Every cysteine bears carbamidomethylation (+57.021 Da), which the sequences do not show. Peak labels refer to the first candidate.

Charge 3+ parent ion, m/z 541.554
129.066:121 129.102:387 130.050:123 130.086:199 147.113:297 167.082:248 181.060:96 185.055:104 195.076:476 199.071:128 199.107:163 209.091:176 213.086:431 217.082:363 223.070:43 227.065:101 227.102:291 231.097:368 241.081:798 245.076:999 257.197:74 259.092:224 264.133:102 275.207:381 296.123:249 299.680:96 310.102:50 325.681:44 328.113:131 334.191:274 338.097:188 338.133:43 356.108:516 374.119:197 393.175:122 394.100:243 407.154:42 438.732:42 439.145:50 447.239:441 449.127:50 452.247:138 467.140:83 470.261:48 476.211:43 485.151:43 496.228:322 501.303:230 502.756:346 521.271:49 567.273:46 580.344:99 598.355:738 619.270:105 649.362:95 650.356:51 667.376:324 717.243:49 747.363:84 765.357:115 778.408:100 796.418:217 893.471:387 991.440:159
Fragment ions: 147.113 is y1 +K, 275.207 is y2 +K, 501.303 is y4 +PE, 598.355 is y5 +P, 299.680 is y5(2+), 765.357 is y6 +S(+79.97), 991.440 is y8 +PE, 496.228 is y8(2+), 259.092 is b2 +EE, 374.119 is b3 +D, 129.102 is y1-H2O, 130.086 is y1-NH3, 257.197 is y2-H2O, 580.344 is y5-H2O, 667.376 is y6-H3PO4, 334.191 is y6-H3PO4(2+), 796.418 is y7-H3PO4, 893.471 is y8-H3PO4, 447.239 is y8-H3PO4(2+), 241.081 is b2-H2O, 356.108 is b3-H2O, 485.151 is b4-H2O, 231.097 is a2, 199.107 is int EP-CO, 209.091 is int EP-H2O, 217.082 is int ED-CO, 227.065 is int ED-H2O, 227.102 is int EP, 245.076 is int ED, 394.100 is int PES(+79.97), 452.247 is int PPEK, 717.243 is int PES(+79.97)PPE
Putative IDs:
1. EEDEEPES(+79.97)PPEKK [confident, 99%]
Modifications: phosphorylation on S8; Chemical formula: C64H100N15O32P; Theoretical neutral mass: 1621.6396 Da; Share of listed intensity explained: 71%; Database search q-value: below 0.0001; Residues the ladder does not order: P6-E7, P10-E11

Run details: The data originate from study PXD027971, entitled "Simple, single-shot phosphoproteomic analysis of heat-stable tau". Organisms in this study: Macaca mulatta and Rattus norvegicus. Experimental condition: material: dorsolateral prefrontal cortex; time: 19.5 years of age; age group: aged, low tau phosphorylation; extract: heat-stable fraction, TiO2 phosphopeptide enrichment. Digestion of the proteins employed trypsin. Data acquired on Q Exactive.